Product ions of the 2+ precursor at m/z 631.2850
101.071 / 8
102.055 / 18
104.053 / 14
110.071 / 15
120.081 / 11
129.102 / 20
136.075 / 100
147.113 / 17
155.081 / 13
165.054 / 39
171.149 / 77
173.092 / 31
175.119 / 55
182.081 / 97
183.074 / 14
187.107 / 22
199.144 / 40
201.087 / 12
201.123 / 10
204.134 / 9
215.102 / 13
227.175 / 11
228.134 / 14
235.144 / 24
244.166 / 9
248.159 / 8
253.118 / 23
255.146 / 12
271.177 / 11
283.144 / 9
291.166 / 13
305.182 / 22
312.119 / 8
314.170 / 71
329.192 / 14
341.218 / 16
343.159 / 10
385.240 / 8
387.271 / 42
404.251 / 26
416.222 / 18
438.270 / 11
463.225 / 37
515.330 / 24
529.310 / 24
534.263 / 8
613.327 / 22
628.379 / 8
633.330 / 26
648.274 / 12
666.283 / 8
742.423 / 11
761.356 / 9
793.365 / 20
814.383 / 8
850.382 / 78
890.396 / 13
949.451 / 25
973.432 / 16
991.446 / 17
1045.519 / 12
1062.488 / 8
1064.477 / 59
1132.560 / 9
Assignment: EAEQAHLETAY 0.80
Neutral mass: 1260.555 Da
Peak labels: 182.081 y1, 253.118 y2, 201.087 b2, 666.283 b6, 183.074 b2-H2O, 312.119 b3-H2O, 648.274 b6-H2O, 761.356 b7-H2O, 890.396 b8-H2O, 991.446 b9-H2O, 1062.488 b10-H2O, 102.055 a1, 173.092 a2, 101.071 Q immonium, 110.071 H immonium, 136.075 Y immonium

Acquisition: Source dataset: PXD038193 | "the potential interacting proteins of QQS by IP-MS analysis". Species: Arabidopsis thaliana. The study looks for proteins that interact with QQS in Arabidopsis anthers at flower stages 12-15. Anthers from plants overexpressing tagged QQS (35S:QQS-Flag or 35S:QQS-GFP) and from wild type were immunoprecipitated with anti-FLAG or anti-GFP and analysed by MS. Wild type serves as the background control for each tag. Sample details: material: anthers; time: flower stage 12-15; genotype: QQS overexpression (35S:QQS-GFP); extract: anti-GFP immunoprecipitation. For digestion, trypsin was used. These are HCD spectra acquired on LTQ.